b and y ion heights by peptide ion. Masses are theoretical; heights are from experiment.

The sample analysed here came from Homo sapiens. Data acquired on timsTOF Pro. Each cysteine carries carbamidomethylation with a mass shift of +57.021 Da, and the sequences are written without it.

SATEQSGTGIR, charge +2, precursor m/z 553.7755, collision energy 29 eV
(260.124, 13) = b3
(345.224, 21) = y3
(389.167, 7) = b4
(446.272, 22) = y4
(503.294, 31) = y5
(517.225, 8) = b5
(590.326, 49) = y6
(604.257, 13) = b6
(661.279, 9) = b7
(718.384, 100) = y7
(762.326, 7) = b8
(847.427, 59) = y8
(948.474, 42) = y9
(1019.512, 4) = y10

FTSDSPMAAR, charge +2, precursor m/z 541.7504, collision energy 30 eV
(545.286, 100) = y5
(632.318, 76) = y6
(747.345, 41) = y7
(834.377, 93) = y8
(935.425, 35) = y9

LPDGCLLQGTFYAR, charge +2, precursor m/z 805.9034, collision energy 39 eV
(383.193, 35) = b4
(556.288, 55) = y4
(656.307, 100) = b6
(657.336, 49) = y5
(714.357, 34) = y6
(842.416, 20) = y7
(954.471, 35) = b9
(1068.584, 28) = y9

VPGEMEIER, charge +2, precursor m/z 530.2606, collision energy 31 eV
(254.150, 41) = b3
(304.162, 24) = y2
(383.193, 17) = b4
(417.246, 25) = y3
(546.288, 36) = y4
(643.276, 24) = b6
(677.329, 43) = y5
(806.371, 35) = y6
(863.393, 100) = y7
(885.402, 15) = b8
(960.445, 39) = y8

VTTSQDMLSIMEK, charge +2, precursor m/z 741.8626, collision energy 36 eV
(276.155, 62) = y2
(302.171, 23) = b3
(389.203, 24) = b4
(407.196, 34) = y3
(520.280, 35) = y4
(607.312, 100) = y5
(632.289, 15) = b6
(720.396, 81) = y6
(763.329, 23) = b7
(851.437, 34) = y7
(876.413, 40) = b8
(966.463, 85) = y8
(1076.529, 16) = b10
(1094.522, 84) = y9
(1181.554, 57) = y10
(1282.602, 20) = y11
(1383.649, 39) = y12

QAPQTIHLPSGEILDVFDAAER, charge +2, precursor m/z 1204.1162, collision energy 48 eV
(446.236, 68) = y4
(526.262, 80) = b5
(639.346, 100) = b6
(776.405, 69) = b7
(889.489, 76) = b8
(1035.510, 76) = y9
(1518.743, 55) = y14

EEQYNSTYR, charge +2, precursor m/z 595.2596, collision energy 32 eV
(338.182, 30) = y2
(387.151, 65) = b3
(439.230, 60) = y3
(526.262, 100) = y4
(640.305, 78) = y5
(803.368, 50) = y6
(852.337, 36) = b7
(931.427, 16) = y7

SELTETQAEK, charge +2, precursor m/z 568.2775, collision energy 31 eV
(347.193, 28) = y3
(475.251, 51) = y4
(576.299, 59) = y5
(705.341, 60) = y6
(789.362, 44) = b7
(806.389, 100) = y7
(919.473, 18) = y8

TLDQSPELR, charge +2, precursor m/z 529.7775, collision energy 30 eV
(330.166, 67) = b3
(458.225, 32) = b4
(514.298, 40) = y4
(545.257, 39) = b5
(601.330, 56) = y5
(729.389, 100) = y6
(771.352, 24) = b7
(844.416, 69) = y7
(957.500, 25) = y8

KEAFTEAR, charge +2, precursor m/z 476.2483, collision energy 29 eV
(246.156, 48) = y2
(258.145, 74) = b2
(476.246, 92) = y4
(476.250, 55) = b4
(623.315, 52) = y5
(694.352, 100) = y6
(823.394, 78) = y7

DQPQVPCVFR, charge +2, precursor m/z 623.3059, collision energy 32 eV
(244.093, 49) = b2
(469.204, 93) = b4
(581.286, 72) = y4
(678.339, 79) = y5
(777.408, 100) = y6
(905.466, 81) = y7
(924.424, 85) = b8
(1002.519, 44) = y8

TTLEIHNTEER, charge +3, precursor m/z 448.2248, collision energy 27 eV
(393.180, 66) = y6++
(433.204, 48) = y3
(445.229, 78) = b4
(449.723, 81) = y7++
(514.244, 19) = y8++
(534.252, 44) = y4
(570.786, 69) = y9++
(621.310, 73) = y10++
(648.295, 100) = y5
(785.354, 64) = y6
(898.438, 66) = y7
(1027.480, 51) = y8